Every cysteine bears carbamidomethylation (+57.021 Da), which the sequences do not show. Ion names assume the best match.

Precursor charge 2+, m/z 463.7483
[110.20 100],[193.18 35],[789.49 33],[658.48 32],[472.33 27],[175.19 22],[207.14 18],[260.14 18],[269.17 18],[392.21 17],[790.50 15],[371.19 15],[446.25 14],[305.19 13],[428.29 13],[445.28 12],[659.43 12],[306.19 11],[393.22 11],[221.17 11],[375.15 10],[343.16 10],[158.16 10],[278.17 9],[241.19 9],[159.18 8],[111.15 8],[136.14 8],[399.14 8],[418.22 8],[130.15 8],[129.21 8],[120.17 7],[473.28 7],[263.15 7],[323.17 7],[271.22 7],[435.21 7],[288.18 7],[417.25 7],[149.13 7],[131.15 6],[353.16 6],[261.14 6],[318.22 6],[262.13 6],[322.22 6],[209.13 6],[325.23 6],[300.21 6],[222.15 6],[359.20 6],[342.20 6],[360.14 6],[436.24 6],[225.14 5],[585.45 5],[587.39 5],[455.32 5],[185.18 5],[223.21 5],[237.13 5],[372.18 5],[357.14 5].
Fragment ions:
y1 +R 175.19
y2 +L 288.18
y3 +A 359.20
y4 +L 472.33
y5 +D 587.39
y6 +A 658.48
y7 +M 789.49
b2 +HM 269.17
y1-NH3 158.16
y2-NH3 271.22
y3-NH3 342.20
b3-H2O 322.22
a2 241.19
y4 M+1 473.28
y6 M+1 659.43
y7 M+1 790.50
Peptide call: HMADLALR (prob. 99%)
Mods: none; Formula: C39H67N13O11S; Mass error: +1.8 ppm; Share of listed intensity explained: 30%; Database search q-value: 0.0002; Protein: Uncharacterized protein (Tb08.26E13.370, Q57X13); Species: Trypanosoma brucei

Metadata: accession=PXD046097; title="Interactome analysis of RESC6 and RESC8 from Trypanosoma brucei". The sample is from Trypanosoma brucei. Conditions of this sample: strain: procyclic form 29-13; material: mitochondrial extract; extract: streptavidin pulldown of biotinylated proteins; genotype: RESC6-TurboID, RESC14 RNAi. The proteins had been digested by trypsin. Mass spectrometer: Orbitrap Fusion Lumos. Fragmentation method: HCD. Fragment tolerance: 0.5 m/z.